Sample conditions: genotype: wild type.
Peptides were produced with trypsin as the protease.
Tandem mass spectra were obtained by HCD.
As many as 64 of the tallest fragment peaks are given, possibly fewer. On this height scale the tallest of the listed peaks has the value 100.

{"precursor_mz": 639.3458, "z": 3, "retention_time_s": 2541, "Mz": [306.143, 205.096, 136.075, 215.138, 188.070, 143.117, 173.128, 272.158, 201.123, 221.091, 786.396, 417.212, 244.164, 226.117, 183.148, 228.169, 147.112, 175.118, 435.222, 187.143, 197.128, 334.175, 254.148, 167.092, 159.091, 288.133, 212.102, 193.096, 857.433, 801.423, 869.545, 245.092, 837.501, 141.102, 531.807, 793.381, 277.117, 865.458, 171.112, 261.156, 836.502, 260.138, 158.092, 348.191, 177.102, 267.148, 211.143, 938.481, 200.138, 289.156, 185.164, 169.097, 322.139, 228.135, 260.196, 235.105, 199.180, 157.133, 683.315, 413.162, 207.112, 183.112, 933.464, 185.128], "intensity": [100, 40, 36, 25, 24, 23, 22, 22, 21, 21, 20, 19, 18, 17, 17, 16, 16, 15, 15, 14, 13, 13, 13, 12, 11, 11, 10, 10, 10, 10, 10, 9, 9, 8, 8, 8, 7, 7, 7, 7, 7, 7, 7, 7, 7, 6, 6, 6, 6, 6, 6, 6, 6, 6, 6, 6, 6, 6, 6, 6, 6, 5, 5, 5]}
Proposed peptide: (cam)-VVYRPEHISFEELLK [30%]; else another sequence or form [70%]
Precursor neutral mass: 1915.016 Da
Fragment ions: [(136.08, "Y immonium"), (147.11, "y_1"), (187.14, "y_3++"), (228.17, "a_2"), (260.20, "y_2"), (801.42, "b_6"), (865.46, "y_7"), (938.48, "b_7")]